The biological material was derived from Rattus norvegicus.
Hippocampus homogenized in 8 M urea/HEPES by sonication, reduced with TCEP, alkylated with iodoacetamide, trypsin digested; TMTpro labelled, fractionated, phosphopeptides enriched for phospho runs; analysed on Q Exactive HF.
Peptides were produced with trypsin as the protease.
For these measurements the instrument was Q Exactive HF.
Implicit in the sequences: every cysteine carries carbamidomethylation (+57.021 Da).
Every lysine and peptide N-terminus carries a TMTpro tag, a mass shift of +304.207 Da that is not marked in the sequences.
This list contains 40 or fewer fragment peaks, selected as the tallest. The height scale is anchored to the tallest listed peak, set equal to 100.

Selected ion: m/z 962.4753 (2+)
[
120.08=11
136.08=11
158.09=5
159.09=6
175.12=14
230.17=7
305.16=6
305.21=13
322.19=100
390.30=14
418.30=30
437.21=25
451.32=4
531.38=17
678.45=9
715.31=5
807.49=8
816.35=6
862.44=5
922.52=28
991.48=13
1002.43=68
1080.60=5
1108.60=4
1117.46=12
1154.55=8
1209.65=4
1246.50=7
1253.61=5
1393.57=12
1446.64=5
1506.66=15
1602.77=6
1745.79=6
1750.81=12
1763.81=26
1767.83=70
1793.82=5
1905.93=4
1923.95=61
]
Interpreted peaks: y1+ 175.12; y2+ 322.19; y3+ 437.21; y5+ 715.31; y6+ 816.35; y7+ 1002.43; y8+ 1117.46; y9+ 1246.50; y10+ 1393.57; y11+ 1506.66; b1+ 418.30; b2+ 531.38; b3+ 678.45; b4+ 807.49; b5+ 922.52; b6+ 1108.60; b7+ 1209.65; b10+ 1602.77; y1-NH3+ 158.09; y2-NH3+ 305.16; a1+ 390.30; a6+ 1080.60; p+ 1923.95; imm. F 120.08; imm. Y 136.08; imm. W 159.09; intact tag 305.21
Suggested sequence: LLFEDWTYDDFR - high
Modified residues: only the fixed ones; Molecular formula: C85[13C]7H127N17[15N]2O26; Calculated monoisotopic mass: 1922.9375 Da; Precursor error: -0.8 ppm; Explained intensity: 75%; Backbone bonds with an ion: 10 of 11; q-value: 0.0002; Species: Rattus norvegicus; Observed mass: 1922.936 Da